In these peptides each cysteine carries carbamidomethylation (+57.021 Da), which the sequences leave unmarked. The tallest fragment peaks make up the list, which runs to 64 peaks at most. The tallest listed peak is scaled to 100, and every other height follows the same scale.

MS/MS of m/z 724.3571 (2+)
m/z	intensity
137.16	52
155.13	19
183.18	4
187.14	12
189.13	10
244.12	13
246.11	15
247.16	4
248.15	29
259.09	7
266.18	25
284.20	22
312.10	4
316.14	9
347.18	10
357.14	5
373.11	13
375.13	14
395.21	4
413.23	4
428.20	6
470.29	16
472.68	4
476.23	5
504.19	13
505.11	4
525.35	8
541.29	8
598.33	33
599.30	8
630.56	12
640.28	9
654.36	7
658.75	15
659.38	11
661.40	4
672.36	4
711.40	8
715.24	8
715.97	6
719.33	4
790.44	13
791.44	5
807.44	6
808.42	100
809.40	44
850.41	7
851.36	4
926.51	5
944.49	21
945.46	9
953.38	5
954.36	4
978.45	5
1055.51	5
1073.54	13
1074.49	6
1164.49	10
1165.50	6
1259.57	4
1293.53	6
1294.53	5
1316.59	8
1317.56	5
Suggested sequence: MGGEEK[Label:13C(6)15N(2)]PIGAGEEK[Label:13C(6)15N(2)], very strong
Formula: C47[13C]12H98N12[15N]4O23S
From protein: Threonine--tRNA ligase 1, cytoplasmic (TARS1, P26639)
Position in protein: 13-26
Protein's organism: Homo sapiens
Observed mass: 1446.700 Da
Order not fixed by the main ion series: none
Peak labels: 137.16 y1-H2O; 155.13 y1; 189.13 b2; 246.11 b3; 266.18 y2-H2O; 284.20 y2; 347.18 a4; 357.14 b4-H2O; 375.13 b4; 395.21 y3-H2O; 413.23 y3; 470.29 y4; 476.23 a5; 504.19 b5; 505.11 b5+i; 541.29 y5; 598.33 y6; 599.30 y6+i; 630.56 y12(2+); 640.28 b6; 658.75 y13(2+); 711.40 y7; 715.24 parent-H2O(2+); 719.33 b7-H2O; 790.44 y8-H2O; 808.42 y8; 809.40 y8+i; 850.41 b8; 851.36 b8+i; 926.51 y9-H2O; 944.49 y9; 945.46 y9+i; 978.45 b10; 1055.51 y10-H2O; 1073.54 y10; 1074.49 y10+i; 1164.49 b12; 1165.50 b12+i; 1259.57 y12; 1293.53 b13; 1294.53 b13+i; 1316.59 y13; 1317.56 y13+i

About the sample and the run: This sample is of Homo sapiens origin. Instrument: Orbitrap Fusion. Fragment m/z values are accurate only to about 0.5.